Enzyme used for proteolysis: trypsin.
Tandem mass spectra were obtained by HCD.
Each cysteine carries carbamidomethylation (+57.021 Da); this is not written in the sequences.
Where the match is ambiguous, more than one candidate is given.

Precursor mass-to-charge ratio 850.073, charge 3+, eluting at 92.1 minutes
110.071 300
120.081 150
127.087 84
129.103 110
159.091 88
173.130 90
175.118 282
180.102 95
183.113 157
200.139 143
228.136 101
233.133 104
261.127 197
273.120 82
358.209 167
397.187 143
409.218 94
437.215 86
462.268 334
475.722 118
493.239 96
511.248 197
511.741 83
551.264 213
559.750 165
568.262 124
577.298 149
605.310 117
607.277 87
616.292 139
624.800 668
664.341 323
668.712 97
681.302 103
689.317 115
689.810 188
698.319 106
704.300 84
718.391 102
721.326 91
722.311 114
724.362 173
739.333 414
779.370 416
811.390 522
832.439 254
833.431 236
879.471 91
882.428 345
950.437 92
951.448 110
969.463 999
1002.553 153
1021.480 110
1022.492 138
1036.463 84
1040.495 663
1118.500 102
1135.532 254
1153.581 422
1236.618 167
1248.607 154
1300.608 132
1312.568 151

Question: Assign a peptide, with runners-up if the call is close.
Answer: PTGPGTNNPNANLM(+15.99)LASASFDSTVR (prob. 99%)

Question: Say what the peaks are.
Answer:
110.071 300 ?
120.081 150 F immonium
127.087 84 ?
129.103 110 ?
159.091 88 ?
173.130 90 ?
175.118 282 y1
180.102 95 ?
183.113 157 ?
200.139 143 ?
228.136 101 a3
233.133 104 int. LM(+15.99)-CO
261.127 197 int. LM(+15.99)
273.120 82 int. GTN
358.209 167 y3-NH3
397.187 143 ?
409.218 94 ?
437.215 86 ?
462.268 334 y4
475.722 118 ?
493.239 96 b6-H2O
511.248 197 b6
511.741 83 y10-H2O++
551.264 213 ?
559.750 165 ?
568.262 124 ?
577.298 149 y5
605.310 117 ?
607.277 87 b7-H2O
616.292 139 ?
624.800 668 ?
664.341 323 ?
668.712 97 ?
681.302 103 ?
689.317 115 ?
689.810 188 ?
698.319 106 ?
704.300 84 ?
718.391 102 ?
721.326 91 b8-H2O
722.311 114 b8-NH3
724.362 173 y6
739.333 414 b8
779.370 416 ?
811.390 522 y7
832.439 254 ?
833.431 236 ?
879.471 91 ?
882.428 345 y8
950.437 92 b10
951.448 110 y9-H2O
969.463 999 y9
1002.553 153 ?
1021.480 110 b11
1022.492 138 y10-H2O
1036.463 84 ?
1040.495 663 y10
1118.500 102 b12-NH3
1135.532 254 b12
1153.581 422 y11
1236.618 167 y12-CH4SO
1248.607 154 b13
1300.608 132 y12
1312.568 151 ?

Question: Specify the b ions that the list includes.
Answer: b6, b8, b10, b11, b12 and b13.

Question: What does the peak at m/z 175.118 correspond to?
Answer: The identity of the m/z 175.118 peak is y1: the last residue (R), charge 1+.